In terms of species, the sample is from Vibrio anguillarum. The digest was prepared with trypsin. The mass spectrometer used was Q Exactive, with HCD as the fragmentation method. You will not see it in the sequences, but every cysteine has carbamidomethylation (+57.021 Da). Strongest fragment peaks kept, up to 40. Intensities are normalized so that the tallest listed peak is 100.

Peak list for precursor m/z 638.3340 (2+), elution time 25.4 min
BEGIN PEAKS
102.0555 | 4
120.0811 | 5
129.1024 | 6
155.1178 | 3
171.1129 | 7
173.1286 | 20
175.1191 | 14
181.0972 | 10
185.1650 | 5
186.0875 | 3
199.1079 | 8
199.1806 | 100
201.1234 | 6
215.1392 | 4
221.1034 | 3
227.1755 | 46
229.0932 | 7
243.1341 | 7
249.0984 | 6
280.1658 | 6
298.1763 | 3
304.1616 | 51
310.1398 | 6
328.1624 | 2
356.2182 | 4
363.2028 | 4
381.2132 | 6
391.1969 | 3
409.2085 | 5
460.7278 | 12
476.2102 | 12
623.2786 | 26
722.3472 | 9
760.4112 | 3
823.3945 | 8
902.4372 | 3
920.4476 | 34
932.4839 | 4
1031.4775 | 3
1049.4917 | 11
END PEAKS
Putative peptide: IIEPTVFGDER [almost certain]
Calculated monoisotopic mass: 1274.6507 Da; Intensity explained: 86%; Backbone bonds with an ion: 8 of 10; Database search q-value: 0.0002; Measured neutral mass: 1274.653 Da; Residues whose order the peaks leave open: G8-D9
Fragment matches:
BEGIN PEAKS
102.0555 | 4 (Imm-E)
120.0811 | 5 (Imm-F)
129.1024 | 6 (n/a)
155.1178 | 3 (n/a)
171.1129 | 7 (internal PT-CO)
173.1286 | 20 (internal TV-CO)
175.1191 | 14 (y1)
181.0972 | 10 (internal PT-H2O)
185.1650 | 5 (n/a)
186.0875 | 3 (n/a)
199.1079 | 8 (internal PT)
199.1806 | 100 (a2)
201.1234 | 6 (internal TV)
215.1392 | 4 (internal IE-CO)
221.1034 | 3 (n/a)
227.1755 | 46 (b2)
229.0932 | 7 (n/a)
243.1341 | 7 (internal IE)
249.0984 | 6 (n/a)
280.1658 | 6 (internal PTV-H2O)
298.1763 | 3 (internal PTV)
304.1616 | 51 (y2)
310.1398 | 6 (n/a)
328.1624 | 2 (n/a)
356.2182 | 4 (b3)
363.2028 | 4 (n/a)
381.2132 | 6 (n/a)
391.1969 | 3 (n/a)
409.2085 | 5 (n/a)
460.7278 | 12 (y8++)
476.2102 | 12 (y4)
623.2786 | 26 (y5)
722.3472 | 9 (y6)
760.4112 | 3 (n/a)
823.3945 | 8 (y7)
902.4372 | 3 (y8-H2O)
920.4476 | 34 (y8)
932.4839 | 4 (n/a)
1031.4775 | 3 (y9-H2O)
1049.4917 | 11 (y9)
END PEAKS